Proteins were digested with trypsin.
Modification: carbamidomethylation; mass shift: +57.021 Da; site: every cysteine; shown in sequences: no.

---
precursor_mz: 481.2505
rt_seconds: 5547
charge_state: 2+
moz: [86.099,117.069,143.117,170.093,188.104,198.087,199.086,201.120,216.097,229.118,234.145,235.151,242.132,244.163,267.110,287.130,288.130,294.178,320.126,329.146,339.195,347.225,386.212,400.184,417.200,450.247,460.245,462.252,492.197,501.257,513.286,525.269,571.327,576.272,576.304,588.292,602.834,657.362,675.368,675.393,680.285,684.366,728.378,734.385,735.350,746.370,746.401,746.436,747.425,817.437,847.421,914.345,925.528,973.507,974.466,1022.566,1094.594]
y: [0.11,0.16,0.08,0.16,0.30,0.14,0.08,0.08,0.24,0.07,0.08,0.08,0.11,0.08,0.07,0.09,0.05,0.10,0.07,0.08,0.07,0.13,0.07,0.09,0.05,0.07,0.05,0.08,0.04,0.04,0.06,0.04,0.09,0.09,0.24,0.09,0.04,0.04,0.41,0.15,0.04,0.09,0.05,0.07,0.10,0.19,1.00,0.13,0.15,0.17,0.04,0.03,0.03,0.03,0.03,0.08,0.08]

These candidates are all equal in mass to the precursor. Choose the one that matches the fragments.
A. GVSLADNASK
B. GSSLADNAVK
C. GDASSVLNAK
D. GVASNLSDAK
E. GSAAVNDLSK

E, that is, GSAAVNDLSK. Counting the matched b and y ions gives 1 for A, 1 for B, 0 for C, 0 for D and 9 for E.

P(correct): 0.99
Peak annotations: 86.099 = imm. L/I; 188.104 = a3; 198.087 = b3-H2O; 201.120 = int. LS; 216.097 = b3; 229.118 = int. DL; 234.145 = y2; 287.130 = b4; 329.146 = int. VND; 347.225 = y3; 462.252 = y4; 576.304 = y5; 657.362 = y6-H2O; 675.368 = y6; 728.378 = y7-H2O; 746.401 = y7; 817.437 = y8